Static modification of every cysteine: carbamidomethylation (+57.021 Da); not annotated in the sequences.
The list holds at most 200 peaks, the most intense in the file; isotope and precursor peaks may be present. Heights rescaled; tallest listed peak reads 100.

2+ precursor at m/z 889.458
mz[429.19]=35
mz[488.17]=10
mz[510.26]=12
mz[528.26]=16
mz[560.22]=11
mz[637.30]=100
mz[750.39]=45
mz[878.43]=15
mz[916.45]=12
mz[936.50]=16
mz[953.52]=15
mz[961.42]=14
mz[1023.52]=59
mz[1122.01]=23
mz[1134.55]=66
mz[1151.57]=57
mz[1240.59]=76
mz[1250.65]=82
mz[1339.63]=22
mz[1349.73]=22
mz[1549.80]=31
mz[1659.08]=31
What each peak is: 637.30 (y5+), 750.39 (y6+ +L), 936.50 (y8+ +SV), 1023.52 (y9+ +S), 1151.57 (y10+ +Q), 1250.65 (y11+ +V), 1349.73 (y12+ +V), 1549.80 (y14+ +AE), 528.26 (b5+), 1134.55 (y10-NH3+), 510.26 (b5-H2O+)
Sequence: EVAEVVQSSVLPDMFK
Reliability: 0.99
PTMs: none
Chemical formula: C79H128N18O26S
Intensity explained: 66%
Cleavages seen: 8 of 15
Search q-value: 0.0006
Protein: Aconitate hydratase 1 (ACO1, Q42560)
Order not fixed by the main ion series: E1-V2, A3-E4, S9-V10, P12-K16

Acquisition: Derived from Arabidopsis thaliana. Proteolytic enzyme: trypsin. MS instrument: Q Exactive.